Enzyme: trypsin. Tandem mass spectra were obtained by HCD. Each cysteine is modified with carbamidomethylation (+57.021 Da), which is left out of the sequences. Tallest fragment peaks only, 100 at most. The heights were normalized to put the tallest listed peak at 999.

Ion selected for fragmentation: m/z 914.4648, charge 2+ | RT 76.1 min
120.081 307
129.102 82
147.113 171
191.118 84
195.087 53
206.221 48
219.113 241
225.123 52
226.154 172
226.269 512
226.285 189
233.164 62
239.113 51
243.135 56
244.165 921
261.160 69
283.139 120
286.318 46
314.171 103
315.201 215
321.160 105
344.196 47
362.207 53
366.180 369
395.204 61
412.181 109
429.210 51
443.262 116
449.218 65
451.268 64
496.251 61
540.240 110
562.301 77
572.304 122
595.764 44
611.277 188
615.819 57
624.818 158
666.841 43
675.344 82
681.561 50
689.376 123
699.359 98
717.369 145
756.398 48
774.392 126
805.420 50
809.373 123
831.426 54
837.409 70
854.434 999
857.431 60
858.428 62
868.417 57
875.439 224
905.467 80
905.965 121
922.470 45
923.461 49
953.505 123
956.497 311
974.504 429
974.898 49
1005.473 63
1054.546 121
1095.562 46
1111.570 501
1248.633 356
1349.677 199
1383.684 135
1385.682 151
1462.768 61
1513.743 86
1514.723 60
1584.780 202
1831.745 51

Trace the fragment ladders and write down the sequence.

Precursor m/z 914.4648 at 2+ works out to 1826.915 Da neutral mass.

Reading the y ions from the C-terminus, with water plus a proton (19.018) as the start:
y1 147.113: +128.095 = K
y2 244.165: +97.052 = P
y3 315.201: +71.036 = A
y4 443.262: +128.061 = Q
y5 572.304: +129.042 = E
y(n) 854.434: +282.130 = an unassigned stretch
y(n) 953.505: +99.071 = V
y(n) 1054.546: +101.041 = T
y(n) 1111.570: +57.024 = G
y(n) 1248.633: +137.063 = H
y(n) 1349.677: +101.044 = T
y(n) 1462.768: +113.091 = L/I
Spacing between the final y ion and MH+: 365.15 = an unassigned stretch

Reading from the N-terminal end, the b series starts at a proton (1.007):
b2 219.113: +218.106 = tentatively A + F, order unknown
b3 366.180: +147.067 = F
b(n) 717.369: +351.189 = an unassigned stretch
b(n) 774.392: +57.023 = G
b(n) 875.439: +101.047 = T
b(n) 974.504: +99.065 = V
b(n) 1385.682: +411.178 = an unassigned stretch
b(n) 1513.743: +128.061 = Q
b(n) 1584.780: +71.037 = A
Subtracting water and the last b ion from MH+: 225.13 = tentatively K + P, order unknown

That gives (218.106 Da)FLTHGTV(282.130 Da)EQAPK; these steps do not settle the rest. L is written for L/I.

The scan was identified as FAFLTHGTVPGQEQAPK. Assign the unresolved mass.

218.106: FA, 218.106 by calculation
282.130: PGQ, 282.133 by calculation
Calculated mass 1826.932 Da; observed 1826.915 Da.

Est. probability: 0.90
Matched peaks:
ion	m/z
imm. F	120.081
y1-H2O	129.102
y1	147.113
a2	191.118
internal-HG	195.087
b2	219.113
y2-H2O	226.154
internal-FL-CO	233.164
internal-TH	239.113
y2	244.165
internal-FL	261.160
internal-PGQ	283.139
y3	315.201
internal-FLT-H2O	344.196
internal-FLT	362.207
b3	366.180
internal-HGTV	395.204
internal-PGQE	412.181
y4	443.262
internal-PGQEQ	540.240
b5-H2O	562.301
y5	572.304
internal-PGQEQA	611.277
y12-H2O 2+	615.819
y12 2+	624.818
y13 2+	675.344
a6	689.376
b6-H2O	699.359
b6	717.369
b7	774.392
y15 2+	805.420
y8-NH3	837.409
y8	854.434
b8-H2O	857.431
b8-H2O isotope	858.428
b8	875.439
parent-H2O 2+	905.467
parent-NH3 2+	905.965
y9	953.505
b9-H2O	956.497
b9	974.504
y10	1054.546
y11	1111.570
y12	1248.633
y13	1349.677
b13	1385.682
y14	1462.768
b14	1513.743
b15	1584.780